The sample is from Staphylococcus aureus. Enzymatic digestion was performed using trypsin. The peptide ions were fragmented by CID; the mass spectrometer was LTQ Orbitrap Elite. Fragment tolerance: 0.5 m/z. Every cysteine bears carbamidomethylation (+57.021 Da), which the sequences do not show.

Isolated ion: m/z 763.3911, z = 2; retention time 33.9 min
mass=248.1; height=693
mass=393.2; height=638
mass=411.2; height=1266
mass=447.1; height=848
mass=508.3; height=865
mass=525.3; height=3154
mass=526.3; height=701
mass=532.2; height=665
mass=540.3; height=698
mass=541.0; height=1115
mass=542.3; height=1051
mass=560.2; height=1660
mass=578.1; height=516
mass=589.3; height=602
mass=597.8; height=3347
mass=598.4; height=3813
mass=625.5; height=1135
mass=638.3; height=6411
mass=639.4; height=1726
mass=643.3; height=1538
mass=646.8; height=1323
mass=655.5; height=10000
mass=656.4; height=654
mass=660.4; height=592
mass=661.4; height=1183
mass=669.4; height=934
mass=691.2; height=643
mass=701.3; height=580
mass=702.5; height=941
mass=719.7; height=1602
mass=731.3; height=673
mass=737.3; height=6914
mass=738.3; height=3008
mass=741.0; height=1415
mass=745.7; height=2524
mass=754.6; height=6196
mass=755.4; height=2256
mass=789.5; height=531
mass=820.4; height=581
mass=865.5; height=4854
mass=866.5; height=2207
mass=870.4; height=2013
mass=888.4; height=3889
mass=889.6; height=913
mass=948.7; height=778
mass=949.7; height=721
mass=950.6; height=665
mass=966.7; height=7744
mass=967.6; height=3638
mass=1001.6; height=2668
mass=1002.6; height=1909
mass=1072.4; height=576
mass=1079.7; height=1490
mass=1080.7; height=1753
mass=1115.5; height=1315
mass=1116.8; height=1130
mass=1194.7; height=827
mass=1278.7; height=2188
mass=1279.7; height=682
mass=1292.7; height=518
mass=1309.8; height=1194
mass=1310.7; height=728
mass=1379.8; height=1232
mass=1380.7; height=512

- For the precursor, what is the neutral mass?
  It comes to 1524.768 Da, via (m/z − 1.00728) × 2.

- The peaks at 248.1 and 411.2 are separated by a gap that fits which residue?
  The residue matching the gap of 163.1 is tyrosine (Y), residue mass 163.1.

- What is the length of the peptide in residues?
  13 residues in total.

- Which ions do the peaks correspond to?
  [(248.1, "y(2) +TK"), (411.2, "y(3) +Y"), (525.3, "y(4) +N"), (638.3, "y(5) +L"), (737.3, "y(6) +V"), (865.5, "y(7) +K"), (966.7, "y(8) +T"), (1079.7, "y(9) +L"), (540.3, "y(9)++"), (1194.7, "y(10) +D"), (597.8, "y(10)++"), (1309.8, "y(11) +D"), (655.5, "y(11)++"), (447.1, "b(4)"), (560.2, "b(5) +L"), (661.4, "b(6) +T"), (789.5, "b(7) +K"), (888.4, "b(8) +V"), (1001.6, "b(9) +L"), (1115.5, "b(10) +N"), (1278.7, "b(11) +Y"), (1379.8, "b(12) +T"), (393.2, "y(3)-H2O"), (508.3, "y(4)-NH3"), (948.7, "y(8)-H2O"), (1292.7, "y(11)-NH3"), (643.3, "b(6)-H2O"), (870.4, "b(8)-H2O"), (532.2, "a(5)"), (754.6, "prec-H2O++"), (526.3, "y(4) M+1"), (639.4, "y(5) M+1"), (738.3, "y(6) M+1"), (866.5, "y(7) M+1"), (889.6, "b(8) M+1"), (967.6, "y(8) M+1"), (1002.6, "b(9) M+1"), (1279.7, "b(11) M+1"), (1310.7, "y(11) M+1"), (1380.7, "b(12) M+1")]

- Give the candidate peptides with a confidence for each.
  SEDDLTKVLNYTK
Match probability: 99%
Also possible: nothing close

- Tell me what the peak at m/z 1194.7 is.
  Ion: y(10). m/z: 1194.7. Corresponds to the last 10 residues (DLTKVLNYTK), charge 1+.

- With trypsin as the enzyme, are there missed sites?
  1 skipped, after K7.

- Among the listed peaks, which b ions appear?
  b4, b5, b6, b7, b8, b9, b10, b11 and b12.